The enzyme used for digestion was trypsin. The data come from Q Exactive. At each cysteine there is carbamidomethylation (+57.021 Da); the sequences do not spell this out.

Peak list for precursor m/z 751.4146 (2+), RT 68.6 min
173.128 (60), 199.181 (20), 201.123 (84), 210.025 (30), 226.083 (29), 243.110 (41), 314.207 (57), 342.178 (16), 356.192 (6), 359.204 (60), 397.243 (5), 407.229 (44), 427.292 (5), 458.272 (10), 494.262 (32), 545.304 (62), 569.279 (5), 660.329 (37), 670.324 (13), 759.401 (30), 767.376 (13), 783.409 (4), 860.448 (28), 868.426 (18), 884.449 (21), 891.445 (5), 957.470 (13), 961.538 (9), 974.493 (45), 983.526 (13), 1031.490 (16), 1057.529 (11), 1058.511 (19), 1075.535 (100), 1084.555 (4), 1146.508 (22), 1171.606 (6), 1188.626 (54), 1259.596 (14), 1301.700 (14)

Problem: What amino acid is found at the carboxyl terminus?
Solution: Arginine, written R.

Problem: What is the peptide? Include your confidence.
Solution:
1. SIIITNTVDSVPSR (99%)

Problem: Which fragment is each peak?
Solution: 1075.535 -> y10, 201.123 -> b2, 545.304 -> y5, 173.128 -> a2, 359.204 -> y3, 314.207 -> b3, 1188.626 -> y11, 974.493 -> y9, 660.329 -> y6, 759.401 -> y7, 860.448 -> y8, 1058.511 -> y10-NH3, 342.178 -> y3-NH3, 1301.700 -> y12, 957.470 -> y9-NH3, 1057.529 -> y10-H2O, 458.272 -> y4, 427.292 -> b4